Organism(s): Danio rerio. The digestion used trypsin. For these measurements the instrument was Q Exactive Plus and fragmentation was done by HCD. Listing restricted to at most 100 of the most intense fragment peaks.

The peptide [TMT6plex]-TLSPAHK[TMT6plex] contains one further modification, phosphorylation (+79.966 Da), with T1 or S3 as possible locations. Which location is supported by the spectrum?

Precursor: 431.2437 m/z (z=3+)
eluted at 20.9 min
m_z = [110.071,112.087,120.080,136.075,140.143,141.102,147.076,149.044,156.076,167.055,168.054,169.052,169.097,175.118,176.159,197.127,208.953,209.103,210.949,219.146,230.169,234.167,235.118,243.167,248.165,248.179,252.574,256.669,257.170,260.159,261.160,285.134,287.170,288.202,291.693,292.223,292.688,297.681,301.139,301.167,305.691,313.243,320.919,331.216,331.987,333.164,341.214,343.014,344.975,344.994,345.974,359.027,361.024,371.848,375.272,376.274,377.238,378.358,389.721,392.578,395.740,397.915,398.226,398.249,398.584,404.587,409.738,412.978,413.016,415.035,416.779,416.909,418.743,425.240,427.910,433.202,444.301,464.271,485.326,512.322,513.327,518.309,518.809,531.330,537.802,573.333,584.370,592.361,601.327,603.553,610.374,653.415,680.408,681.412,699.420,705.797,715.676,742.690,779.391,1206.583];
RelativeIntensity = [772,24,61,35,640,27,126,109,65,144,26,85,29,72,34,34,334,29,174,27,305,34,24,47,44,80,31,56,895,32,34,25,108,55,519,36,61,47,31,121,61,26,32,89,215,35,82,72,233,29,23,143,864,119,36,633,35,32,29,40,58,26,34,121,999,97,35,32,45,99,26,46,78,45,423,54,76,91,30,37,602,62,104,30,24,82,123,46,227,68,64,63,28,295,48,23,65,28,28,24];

The peptide is [TMT6plex]-TLS[Phospho]PAHK[TMT6plex]; the site is S3. b1 at 331.216 and b2 at 444.301 can be matched with the modification on S3, but not with it on T1.

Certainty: 0.99
Marked peaks:
imm H: 110.071
whole tag: 230.169
y2 2+: 257.170
y3 2+: 292.688
b1: 331.216
y4 2+: 341.214
y1: 376.274
precursor-H3PO4 3+: 398.584
b6-H3PO4 2+: 409.738
precursor-H2O 3+: 425.240
b2: 444.301
y2: 513.327
y3: 584.370
b4-H3PO4: 610.374
b5: 779.391